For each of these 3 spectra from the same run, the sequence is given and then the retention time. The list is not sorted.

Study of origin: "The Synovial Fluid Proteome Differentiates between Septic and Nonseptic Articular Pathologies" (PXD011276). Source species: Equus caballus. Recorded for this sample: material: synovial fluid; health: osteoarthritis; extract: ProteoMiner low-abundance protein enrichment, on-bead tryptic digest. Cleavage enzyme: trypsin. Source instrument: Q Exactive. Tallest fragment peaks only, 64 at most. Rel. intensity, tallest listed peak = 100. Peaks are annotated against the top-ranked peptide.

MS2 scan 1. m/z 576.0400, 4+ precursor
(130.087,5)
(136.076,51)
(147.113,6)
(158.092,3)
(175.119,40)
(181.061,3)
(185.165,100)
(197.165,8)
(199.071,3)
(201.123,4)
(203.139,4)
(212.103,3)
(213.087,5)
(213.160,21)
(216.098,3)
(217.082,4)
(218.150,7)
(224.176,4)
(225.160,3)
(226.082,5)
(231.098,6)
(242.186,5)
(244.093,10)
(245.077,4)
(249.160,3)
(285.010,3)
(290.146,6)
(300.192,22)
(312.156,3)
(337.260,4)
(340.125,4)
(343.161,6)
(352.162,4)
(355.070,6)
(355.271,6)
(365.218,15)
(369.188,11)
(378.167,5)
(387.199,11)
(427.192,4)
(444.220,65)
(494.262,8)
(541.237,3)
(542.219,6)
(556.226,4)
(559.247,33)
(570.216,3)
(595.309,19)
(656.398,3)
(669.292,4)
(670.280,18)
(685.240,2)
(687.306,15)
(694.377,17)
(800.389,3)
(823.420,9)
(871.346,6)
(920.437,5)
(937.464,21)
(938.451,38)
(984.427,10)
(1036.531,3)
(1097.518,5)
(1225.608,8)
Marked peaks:
y1 +R: 175.119
y2 +D: 290.146
y3 +P: 387.199
y4 +G: 444.220
y5 +N[Deamidated]: 559.247
y6 +Q: 687.306
y7 +L: 800.389
b2 +KL: 242.186
b3 +I: 355.271
b6 +SVD: 656.398
b11: 1225.608
y1-NH3: 158.092
y3-H2O: 369.188
y4-NH3: 427.192
y5-H2O: 541.237
y5-NH3: 542.219
y6-H2O: 669.292
y6-NH3: 670.280
b2-H2O: 224.176
b2-NH3: 225.160
b3-H2O: 337.260
internal DT-H2O: 199.071
internal IS: 201.123
internal PD: 213.087
internal QN[Deamidated]-CO: 216.098
internal DT: 217.082
internal TE: 231.098
internal QN[Deamidated]: 244.093
internal ISV: 300.192
internal HSD: 340.125
Imm-Y: 136.076
What it could be:
1. KLISVDTEHSDIYLQN[Deamidated]GPDR (confidence 0.99)
RT: 37.1 min

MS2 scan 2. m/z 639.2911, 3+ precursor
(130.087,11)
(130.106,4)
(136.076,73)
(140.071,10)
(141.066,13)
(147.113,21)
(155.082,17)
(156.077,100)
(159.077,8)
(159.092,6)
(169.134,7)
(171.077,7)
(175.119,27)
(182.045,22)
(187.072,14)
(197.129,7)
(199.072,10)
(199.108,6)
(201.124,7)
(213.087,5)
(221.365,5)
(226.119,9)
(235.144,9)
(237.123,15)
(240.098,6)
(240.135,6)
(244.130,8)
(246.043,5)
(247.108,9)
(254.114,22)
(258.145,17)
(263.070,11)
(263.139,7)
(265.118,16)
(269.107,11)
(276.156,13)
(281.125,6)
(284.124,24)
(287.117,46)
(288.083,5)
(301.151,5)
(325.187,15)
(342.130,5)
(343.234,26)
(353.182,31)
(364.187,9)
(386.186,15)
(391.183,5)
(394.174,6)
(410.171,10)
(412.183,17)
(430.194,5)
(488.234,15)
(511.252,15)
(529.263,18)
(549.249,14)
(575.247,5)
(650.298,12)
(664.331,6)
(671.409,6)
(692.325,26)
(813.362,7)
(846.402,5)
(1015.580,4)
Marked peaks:
y1 +H: 156.077
y2 +M: 287.117
y3 +V: 386.186
y4 +Y: 549.249
y5 +T: 650.298
y6 +Y: 813.362
b2 +AD: 187.072
b4 +DK: 430.194
b5 +V: 529.263
b6 +Y: 692.325
b8 +PG: 846.402
y2-H2O: 269.107
b4-H2O: 412.183
b5-H2O: 511.252
a2: 159.077
a6: 664.331
internal PG: 155.082
internal VY-CO: 235.144
internal YT-CO: 237.123
internal DK: 244.130
internal YT-H2O: 247.108
internal VY: 263.139
internal YT: 265.118
internal PGE: 284.124
internal TYV: 364.187
internal PGEQY: 575.247
Imm-Y: 136.076
What it could be:
1. ADDKVYPGEQYTYVMH (confidence 0.99)
RT: 39.0 min

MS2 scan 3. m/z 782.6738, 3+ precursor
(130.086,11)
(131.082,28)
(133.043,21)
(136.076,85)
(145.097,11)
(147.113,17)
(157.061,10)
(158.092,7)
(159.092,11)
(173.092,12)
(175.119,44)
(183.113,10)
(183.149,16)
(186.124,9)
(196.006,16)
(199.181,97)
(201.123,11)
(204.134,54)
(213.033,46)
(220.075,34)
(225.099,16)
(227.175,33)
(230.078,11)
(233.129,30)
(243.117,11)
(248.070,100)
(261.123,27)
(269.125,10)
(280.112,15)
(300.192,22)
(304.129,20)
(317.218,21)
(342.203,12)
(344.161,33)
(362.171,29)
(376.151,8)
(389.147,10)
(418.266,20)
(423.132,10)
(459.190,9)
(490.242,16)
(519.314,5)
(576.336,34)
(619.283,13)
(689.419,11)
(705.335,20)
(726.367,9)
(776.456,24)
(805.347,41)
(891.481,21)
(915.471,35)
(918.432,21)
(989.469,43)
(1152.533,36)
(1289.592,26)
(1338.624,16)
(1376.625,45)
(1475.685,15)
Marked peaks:
y1 +R: 175.119
y3 +WE: 490.242
y4 +E: 619.283
y6 +GE: 805.347
y7 +I: 918.432
y8 +A: 989.469
y9 +Y: 1152.533
y10 +H: 1289.592
y11 +S: 1376.625
y12 +V: 1475.685
b2 +SC[Carbamidomethyl]: 248.070
y1-NH3: 158.092
a2: 220.075
internal PYT-H2O: 344.161
internal PYT: 362.171
internal DPY: 376.151
internal C[Carbamidomethyl]FD: 423.132
Imm-C(cam): 133.043
Imm-Y: 136.076
Imm-W: 159.092
What it could be:
1. SC[Carbamidomethyl]FDPYTVSHYAIGEEWER (confidence 0.99)
RT: 51.0 min